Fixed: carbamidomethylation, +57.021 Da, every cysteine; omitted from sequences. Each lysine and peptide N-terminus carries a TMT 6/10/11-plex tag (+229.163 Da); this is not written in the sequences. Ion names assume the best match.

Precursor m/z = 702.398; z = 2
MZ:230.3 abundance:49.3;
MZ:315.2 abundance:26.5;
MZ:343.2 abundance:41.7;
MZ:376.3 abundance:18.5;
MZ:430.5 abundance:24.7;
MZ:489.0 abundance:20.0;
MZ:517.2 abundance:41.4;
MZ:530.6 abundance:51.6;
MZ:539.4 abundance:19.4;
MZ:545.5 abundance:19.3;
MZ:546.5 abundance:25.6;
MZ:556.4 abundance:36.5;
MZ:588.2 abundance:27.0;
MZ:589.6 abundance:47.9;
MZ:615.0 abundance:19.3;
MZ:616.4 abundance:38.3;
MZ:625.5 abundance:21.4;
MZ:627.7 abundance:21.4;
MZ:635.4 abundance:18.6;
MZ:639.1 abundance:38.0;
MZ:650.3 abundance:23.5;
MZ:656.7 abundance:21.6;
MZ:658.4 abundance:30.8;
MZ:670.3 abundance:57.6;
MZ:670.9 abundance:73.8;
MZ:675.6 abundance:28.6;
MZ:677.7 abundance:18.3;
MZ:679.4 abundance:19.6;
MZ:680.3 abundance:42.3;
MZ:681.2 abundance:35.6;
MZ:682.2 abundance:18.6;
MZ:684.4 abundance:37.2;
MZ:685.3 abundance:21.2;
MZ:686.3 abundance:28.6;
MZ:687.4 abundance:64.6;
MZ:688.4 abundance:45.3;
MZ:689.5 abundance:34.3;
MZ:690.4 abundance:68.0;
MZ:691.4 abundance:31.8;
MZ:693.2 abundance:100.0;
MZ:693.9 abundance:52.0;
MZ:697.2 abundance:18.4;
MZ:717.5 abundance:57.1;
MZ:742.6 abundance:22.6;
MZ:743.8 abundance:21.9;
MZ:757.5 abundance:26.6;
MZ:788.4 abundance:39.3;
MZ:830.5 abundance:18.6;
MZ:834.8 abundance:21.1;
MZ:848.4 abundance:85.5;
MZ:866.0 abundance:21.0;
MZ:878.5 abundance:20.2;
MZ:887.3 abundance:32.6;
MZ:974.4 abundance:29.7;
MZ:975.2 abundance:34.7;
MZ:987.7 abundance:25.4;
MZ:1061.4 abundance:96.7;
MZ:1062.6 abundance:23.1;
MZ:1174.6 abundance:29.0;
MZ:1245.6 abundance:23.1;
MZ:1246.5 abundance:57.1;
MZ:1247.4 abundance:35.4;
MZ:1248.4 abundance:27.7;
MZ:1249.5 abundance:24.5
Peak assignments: y5 556.4, y6 687.4, y7 788.4, y8 887.3, y9 974.4, y10 1061.4, b1 343.2, b2 430.5, b3 517.2, b4 616.4, b5 717.5, b6 848.4, b6-H2O 830.5, a1 315.2, p-H2O^2+ 693.2, y10 iso1 1062.6
Possible sequences:
  LSSVTMPNVAR - 99%
Modified residues: only the fixed ones | Formula: C57[13C]4H107N16[15N]O18S | Measured neutral mass: 1402.781 Da

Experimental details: Species listed for the study: Homo sapiens and Mus musculus. The sample: material: hippocampus; tmt channels: Ubqln2 knockout and wild type littermates mixed; method: TMT10-plex SPS-MS3, Orbitrap Fusion; fraction: 1. Digestion: trypsin. Fragmentation was done with CID. Fragments were measured at unit resolution, so match them within 0.5 m/z.